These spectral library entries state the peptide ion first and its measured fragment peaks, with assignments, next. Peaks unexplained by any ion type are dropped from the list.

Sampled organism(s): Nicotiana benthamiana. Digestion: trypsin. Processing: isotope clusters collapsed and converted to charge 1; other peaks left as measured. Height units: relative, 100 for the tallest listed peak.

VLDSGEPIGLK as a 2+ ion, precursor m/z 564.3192
    102.055 <5> immonium E
    129.102 <16> y1-H2O
    130.086 <8> y1-NH3
    147.113 <18> y1
    159.076 <4> int GE-CO
    185.165 <100> a2
    187.071 <4> int GE
    201.123 <16> int LD-CO
    213.160 <29> b2
    229.118 <33> int LD
    260.197 <6> y2
    268.165 <5> int PIG
    317.218 <17> y3
    328.186 <6> b3
    381.249 <4> int PIGL
    527.355 <45> y5
    713.419 <12> y7
    800.451 <31> y8
    897.465 <11> y9-H2O
    915.478 <98> y9
    1028.562 <16> y10
Est. probability: 99%

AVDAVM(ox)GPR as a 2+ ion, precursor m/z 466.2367
    127.087 <2> int GP-CO
    143.118 <100> a2
    155.081 <4> int GP
    159.076 <2> int DA-CO
    171.113 <33> b2
    175.119 <6> y1
    187.071 <4> int DA
    187.108 <1> int VD-CO
    215.102 <4> int VD
    255.145 <1> y2-NH3
    258.144 <2> a3
    272.171 <2> y2
    286.139 <18> b3
    312.166 <3> y3-NH3
    329.182 <1> a4
    329.192 <11> y3
    357.176 <5> b4
    385.207 <2> int VDAV
    412.230 <9> y4-CH4SO
    476.228 <16> y4
    511.299 <10> y5-CH4SO
    575.296 <15> y5
    582.335 <18> y6-CH4SO
    646.334 <19> y6
    697.362 <87> y7-CH4SO
    743.350 <2> y7-H2O
    761.361 <75> y7
Est. probability: 99%

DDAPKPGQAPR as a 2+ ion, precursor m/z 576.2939
    141.102 <2> int AP-CO
    169.097 <2> int AP
    175.119 <1> y1
    203.066 <2> a2
    226.155 <39> int PK
    231.061 <15> b2
    255.145 <3> y2-NH3
    272.171 <2> y2
    274.103 <2> a3
    283.140 <1> int PGQ
    297.191 <3> int APK
    302.098 <4> b3
    343.209 <2> y3
    354.177 <2> int PGQA
    528.289 <3> y5
    567.289 <1> precursor-H2O++
    579.325 <2> int PKPGQA
    608.314 <2> y6-NH3
    625.342 <100> y6
    753.436 <12> y7
    850.489 <31> y8
    921.527 <9> y9
    1036.554 <4> y10
    1151.580 <31> precursor
Est. probability: 99%

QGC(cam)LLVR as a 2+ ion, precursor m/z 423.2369
    101.071 <13> a1
    133.043 <25> immonium C(cam)
    158.092 <7> a2
    168.077 <15> b2-H2O
    169.061 <13> b2-NH3
    175.119 <58> y1
    185.165 <17> int LV-CO
    186.087 <15> b2
    213.160 <4> int LV
    257.161 <5> y2-NH3
    274.187 <64> y2
    329.091 <98> b3-NH3
    387.271 <100> y3
    442.175 <13> b4-NH3
    500.355 <62> y4
    554.275 <8> b5-H2O
    643.364 <4> y5-NH3
    653.341 <4> b6-H2O
    660.387 <48> y5
    717.407 <30> y6
Est. probability: 99%